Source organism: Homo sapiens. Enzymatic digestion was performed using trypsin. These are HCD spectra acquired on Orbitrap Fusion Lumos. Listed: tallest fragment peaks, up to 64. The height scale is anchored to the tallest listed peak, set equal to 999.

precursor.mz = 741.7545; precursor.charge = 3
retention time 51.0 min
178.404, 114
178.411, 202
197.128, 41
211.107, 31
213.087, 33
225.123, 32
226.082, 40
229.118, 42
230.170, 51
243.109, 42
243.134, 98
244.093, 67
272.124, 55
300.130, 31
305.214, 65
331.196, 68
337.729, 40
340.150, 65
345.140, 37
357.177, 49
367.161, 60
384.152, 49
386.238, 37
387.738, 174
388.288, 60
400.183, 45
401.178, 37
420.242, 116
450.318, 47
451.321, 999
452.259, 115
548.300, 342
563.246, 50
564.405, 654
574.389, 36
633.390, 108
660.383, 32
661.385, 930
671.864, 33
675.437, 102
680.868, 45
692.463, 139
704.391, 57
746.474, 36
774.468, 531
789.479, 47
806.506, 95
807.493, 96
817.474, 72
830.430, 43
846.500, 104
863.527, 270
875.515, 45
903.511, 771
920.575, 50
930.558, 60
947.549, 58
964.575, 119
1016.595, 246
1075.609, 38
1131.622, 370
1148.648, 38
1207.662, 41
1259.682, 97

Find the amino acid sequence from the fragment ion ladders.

From precursor m/z 741.7545 and charge 3+, the neutral mass comes to 2222.242 Da.

y ladder from the C-terminus, baseline water + proton = 19.018:
y1 451.321: +432.303 = K(+304.21)
y2 564.405: +113.084 = L/I
y3 692.463: +128.058 = Q
y4 806.506: +114.043 = N
y5 863.527: +57.021 = G
y6 964.575: +101.048 = T
y8 1207.662: +243.087 = possibly D + Q, or E + N, or G + W (order not shown)
Last y ion to whole peptide (MH+): 1015.59 = an open gap

With a proton (1.007) as the starting point, the b ladder from the N-terminus reads:
b1 420.242: +419.235 = D with the terminal +304.21
b2 548.300: +128.058 = Q
b3 661.385: +113.085 = L/I
b4 774.468: +113.083 = L/I
b5 903.511: +129.043 = E
b6 1016.595: +113.084 = L/I
b7 1131.622: +115.027 = D
b8 1259.682: +128.060 = Q

The matching peptide is [TMTpro]-DQIIELDQTGNQLK[TMTpro]; 2222.240 Da is its calculated mass. Telling L from I takes more than these masses.

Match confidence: almost certain
Peak labels: [(225.12, "internal-IE-H2O"), (229.12, "internal-LD"), (243.11, "internal-NQ"), (243.13, "internal-IE"), (244.09, "internal-DQ"), (300.13, "internal-GNQ"), (305.21, "whole tag"), (345.14, "internal-DQT"), (357.18, "internal-LDQ"), (401.18, "internal-QTGN"), (420.24, "b1+"), (451.32, "y1+"), (548.30, "b2+"), (564.41, "y2+"), (633.39, "a3+"), (661.39, "b3+"), (675.44, "y3-NH3+"), (692.46, "y3+"), (746.47, "a4+"), (774.47, "b4+"), (789.48, "y4-NH3+"), (806.51, "y4+"), (846.50, "y5-NH3+"), (863.53, "y5+"), (875.52, "a5+"), (903.51, "b5+"), (947.55, "y6-NH3+"), (964.58, "y6+"), (1016.60, "b6+"), (1075.61, "y7-NH3+"), (1131.62, "b7+"), (1207.66, "y8+"), (1259.68, "b8+")]